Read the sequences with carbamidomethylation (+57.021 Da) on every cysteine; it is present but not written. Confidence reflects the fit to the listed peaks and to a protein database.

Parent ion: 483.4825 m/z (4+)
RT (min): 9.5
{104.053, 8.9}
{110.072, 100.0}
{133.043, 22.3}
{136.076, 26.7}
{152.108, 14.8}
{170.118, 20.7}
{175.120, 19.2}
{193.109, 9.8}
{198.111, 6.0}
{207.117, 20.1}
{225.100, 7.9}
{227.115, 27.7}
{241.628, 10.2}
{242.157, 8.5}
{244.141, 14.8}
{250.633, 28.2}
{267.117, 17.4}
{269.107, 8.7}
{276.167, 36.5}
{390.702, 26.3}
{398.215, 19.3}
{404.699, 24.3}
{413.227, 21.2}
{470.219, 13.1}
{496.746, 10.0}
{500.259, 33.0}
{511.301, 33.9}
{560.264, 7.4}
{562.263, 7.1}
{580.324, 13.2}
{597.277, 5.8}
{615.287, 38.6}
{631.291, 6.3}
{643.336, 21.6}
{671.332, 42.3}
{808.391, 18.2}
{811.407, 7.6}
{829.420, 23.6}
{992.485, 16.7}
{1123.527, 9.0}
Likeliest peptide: SRPGLCHMYK[hydroxyisobutyryl]DSHTR (strong, 90%)
Mods: hydroxyisobutyrylation on K10
Molecular formula: C80H127N27O25S2
Monoisotopic mass: 1929.8938 Da
Matched intensity: 85%
Backbone bonds with an ion: 12 of 14
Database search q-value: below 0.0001
Source protein: Isoform 4 of Myelin basic protein (Mbp, P04370-4)
Residues: 74-88
Protein's organism: Mus musculus
Observed mass: 1929.901 Da
Residues the ladder does not order: S1-R2, P3-G4
Peak identities:
| m/z | ion |
|---|---|
| 104.053 | M immonium |
| 110.072 | H immonium |
| 133.043 | C(cam) immonium |
| 136.076 | Y immonium |
| 175.120 | y1 |
| 198.111 | y3-H2O^2 |
| 207.117 | y3^2 |
| 225.100 | SH internal |
| 227.115 | b2-NH3 |
| 241.628 | y4-H2O^2 |
| 244.141 | b2 |
| 250.633 | y4^2 |
| 269.107 | HM internal |
| 276.167 | y2 |
| 398.215 | b4 |
| 404.699 | b7^2 |
| 413.227 | y3 |
| 470.219 | b8^2 |
| 496.746 | y7^2 |
| 500.259 | y4 |
| 511.301 | b5 |
| 562.263 | y8^2 |
| 597.277 | y5-H2O |
| 615.287 | y5 |
| 643.336 | a6 |
| 671.332 | b6 |
| 808.391 | b7 |
| 811.407 | y6-H2O |
| 829.420 | y6 |
| 992.485 | y7 |
| 1123.527 | y8 |

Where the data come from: Species sampled: Mus musculus. Digest: trypsin. The measurements used Q Exactive Plus as the mass spectrometer and HCD for fragmentation.